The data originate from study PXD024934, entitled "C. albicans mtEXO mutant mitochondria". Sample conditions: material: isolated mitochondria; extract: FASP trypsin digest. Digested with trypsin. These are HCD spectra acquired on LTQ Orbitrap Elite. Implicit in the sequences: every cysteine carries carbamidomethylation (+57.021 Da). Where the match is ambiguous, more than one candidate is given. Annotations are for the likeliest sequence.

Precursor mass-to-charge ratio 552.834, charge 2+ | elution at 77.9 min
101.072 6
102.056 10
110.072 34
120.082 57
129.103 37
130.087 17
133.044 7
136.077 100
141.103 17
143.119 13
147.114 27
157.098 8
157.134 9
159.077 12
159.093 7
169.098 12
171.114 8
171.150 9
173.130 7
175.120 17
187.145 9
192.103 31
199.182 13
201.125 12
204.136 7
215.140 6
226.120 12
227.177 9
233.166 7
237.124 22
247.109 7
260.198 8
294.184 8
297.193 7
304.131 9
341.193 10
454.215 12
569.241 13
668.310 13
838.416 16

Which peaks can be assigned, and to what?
{"y1 +K": 147.114, "y2 +G": 204.136, "y3 +H": 341.193, "b2 +PA": 169.098, "b3 +G": 226.120, "y1-18": 129.103, "y1-17": 130.087, "a2": 141.103, "immonium H": 110.072}

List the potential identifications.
{"PAGVLNIVHGK": "99%"}

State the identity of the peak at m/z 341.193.
The ion observed at m/z 341.193 is y3. It represents the last 3 residues (HGK), charge 1+.

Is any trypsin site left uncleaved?
No missed cleavages.